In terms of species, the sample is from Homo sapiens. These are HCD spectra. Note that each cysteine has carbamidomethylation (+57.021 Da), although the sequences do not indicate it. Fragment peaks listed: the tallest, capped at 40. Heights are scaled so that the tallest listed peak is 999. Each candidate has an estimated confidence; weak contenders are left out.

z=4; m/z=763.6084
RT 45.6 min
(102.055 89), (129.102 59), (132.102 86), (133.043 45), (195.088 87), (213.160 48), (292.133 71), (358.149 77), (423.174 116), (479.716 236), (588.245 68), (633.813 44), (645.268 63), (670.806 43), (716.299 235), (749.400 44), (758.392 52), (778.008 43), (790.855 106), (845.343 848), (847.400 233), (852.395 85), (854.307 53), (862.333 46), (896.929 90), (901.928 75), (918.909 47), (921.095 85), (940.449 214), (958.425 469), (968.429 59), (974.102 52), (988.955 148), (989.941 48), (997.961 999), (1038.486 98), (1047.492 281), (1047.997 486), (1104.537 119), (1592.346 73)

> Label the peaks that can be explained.
132.10: y1 +L
292.13: y2 +C
854.31: y7
790.86: y13^2+
847.40: y14^2+ +L
896.93: y15^2+ +V
940.45: y16^2+ +S
997.96: y17^2+ +D
1047.49: y18^2+ +V
195.09: b2 +GH
358.15: b3 +Y
588.25: b5 +TE
645.27: b6 +G
716.30: b7 +A
845.34: b8 +E
423.17: b8^2+
958.43: b9 +L
479.72: b9^2+
974.10: b26^3+
988.96: y17-H2O^2+
1038.49: y18-H2O^2+
670.81: b13-H2O^2+
213.16: int LV
102.06: imm(E)
133.04: imm(C(cam))
1048.00: y18^2+ M+1

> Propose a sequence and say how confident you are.
GHYTEGAELVDSVLDVVRKEAESCDCL
Estimated probability: 0.99

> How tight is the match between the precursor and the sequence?
Theoretical m/z = 763.6063, thus error = +2.7 ppm.

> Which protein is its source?
Tubulin beta-4B chain (TUBB4B, P68371), residues 104 to 130 (not unique: other genes encoding it, 1).

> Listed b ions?
b2, b3, b5, b6, b7, b8, b9 and b26.